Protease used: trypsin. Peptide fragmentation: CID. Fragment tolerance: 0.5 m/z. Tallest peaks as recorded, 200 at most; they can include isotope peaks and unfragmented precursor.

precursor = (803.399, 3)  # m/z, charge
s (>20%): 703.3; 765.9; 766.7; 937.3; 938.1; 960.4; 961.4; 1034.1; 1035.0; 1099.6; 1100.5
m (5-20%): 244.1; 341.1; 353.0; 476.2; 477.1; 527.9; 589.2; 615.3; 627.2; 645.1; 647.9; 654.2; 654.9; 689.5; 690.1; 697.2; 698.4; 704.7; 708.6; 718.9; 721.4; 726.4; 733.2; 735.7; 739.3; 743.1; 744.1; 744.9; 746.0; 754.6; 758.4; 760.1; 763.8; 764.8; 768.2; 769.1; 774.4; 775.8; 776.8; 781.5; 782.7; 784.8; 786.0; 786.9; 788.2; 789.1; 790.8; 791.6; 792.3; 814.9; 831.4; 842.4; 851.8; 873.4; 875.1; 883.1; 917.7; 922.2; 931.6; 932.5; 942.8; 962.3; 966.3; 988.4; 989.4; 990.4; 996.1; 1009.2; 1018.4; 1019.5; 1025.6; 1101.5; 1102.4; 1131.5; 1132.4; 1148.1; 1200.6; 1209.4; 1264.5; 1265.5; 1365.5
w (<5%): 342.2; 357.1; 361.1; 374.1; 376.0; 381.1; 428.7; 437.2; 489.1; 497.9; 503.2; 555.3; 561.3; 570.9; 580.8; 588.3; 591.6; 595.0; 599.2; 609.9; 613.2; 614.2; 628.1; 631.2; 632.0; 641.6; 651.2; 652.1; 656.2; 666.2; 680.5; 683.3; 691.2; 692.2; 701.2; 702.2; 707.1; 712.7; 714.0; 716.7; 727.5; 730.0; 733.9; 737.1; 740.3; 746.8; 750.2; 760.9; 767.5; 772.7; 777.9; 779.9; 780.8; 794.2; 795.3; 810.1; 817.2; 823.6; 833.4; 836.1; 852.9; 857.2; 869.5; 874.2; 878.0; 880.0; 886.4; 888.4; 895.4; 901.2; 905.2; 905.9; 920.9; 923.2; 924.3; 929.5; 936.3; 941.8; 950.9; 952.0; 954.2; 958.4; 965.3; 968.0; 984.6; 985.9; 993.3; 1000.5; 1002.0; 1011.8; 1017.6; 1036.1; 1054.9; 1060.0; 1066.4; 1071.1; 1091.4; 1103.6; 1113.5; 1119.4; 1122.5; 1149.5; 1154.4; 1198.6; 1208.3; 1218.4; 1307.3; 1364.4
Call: LPMFGC[+57.0215]TDASQVLN[+0.9840]ELQEVKK (0.80); or LPMFGC[+57.0215]TDASQ[+0.9840]VLNELQEVKK (0.05); or LPMFGC[+57.0215]TDASQVLNELQ[+0.9840]EVKK (0.05)
The peaks do not settle the modification site.
Fragment assignments for the first candidate: 374.1 [y3], 489.1 [b4], 503.2 [y4], 765.9 [y20 3+], 768.2 [b14 2+], 789.1 [b7-H2O], 873.4 [y7], 874.2 [y7 isotope], 922.2 [b8], 923.2 [b8 isotope], 960.4 [y17 2+], 988.4 [y8], 993.3 [b9], 1018.4 [b18 2+], 1034.1 [y18 2+], 1099.6 [y19 2+], 1131.5 [b20 2+], 1200.6 [y10]